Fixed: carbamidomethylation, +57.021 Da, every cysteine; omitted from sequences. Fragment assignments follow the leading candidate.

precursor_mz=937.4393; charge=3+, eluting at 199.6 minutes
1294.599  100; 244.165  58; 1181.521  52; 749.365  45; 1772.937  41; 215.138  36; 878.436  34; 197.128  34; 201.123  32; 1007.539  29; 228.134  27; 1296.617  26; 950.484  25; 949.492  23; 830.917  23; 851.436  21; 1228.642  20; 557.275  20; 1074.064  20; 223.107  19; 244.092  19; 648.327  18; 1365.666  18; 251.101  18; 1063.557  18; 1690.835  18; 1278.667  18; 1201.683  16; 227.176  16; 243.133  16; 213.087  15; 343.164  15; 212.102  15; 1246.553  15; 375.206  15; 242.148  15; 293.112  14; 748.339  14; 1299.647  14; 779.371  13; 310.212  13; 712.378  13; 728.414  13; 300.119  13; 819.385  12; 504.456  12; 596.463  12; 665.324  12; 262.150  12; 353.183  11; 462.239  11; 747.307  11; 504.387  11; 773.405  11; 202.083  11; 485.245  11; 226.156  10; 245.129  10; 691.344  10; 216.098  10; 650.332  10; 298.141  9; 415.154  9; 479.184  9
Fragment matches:
y2 244.165
y3 375.206
y4 462.239
y5 648.327
y6 749.365
y8 949.492
b2 293.112
b6 748.339
y2-H2O 226.156
y4-NH3++ 223.107
Proposed sequence: YELQDVWPDSVDDSVITVTWSMPK, very likely
Monoisotopic mass: 2809.3157 Da; Error: -7.0 ppm; Explained intensity: 18%; Precursor neutral mass: 2809.296 Da; Order not fixed by the main ion series: Y1-E2, L3-V6, W7-I16, T17-V18, P23-K24

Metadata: This sample is of Schistosoma mansoni origin. Experimental condition: material: male head; time: adult, 45 days after mouse infection; sex: male. The proteins underwent trypsin digestion.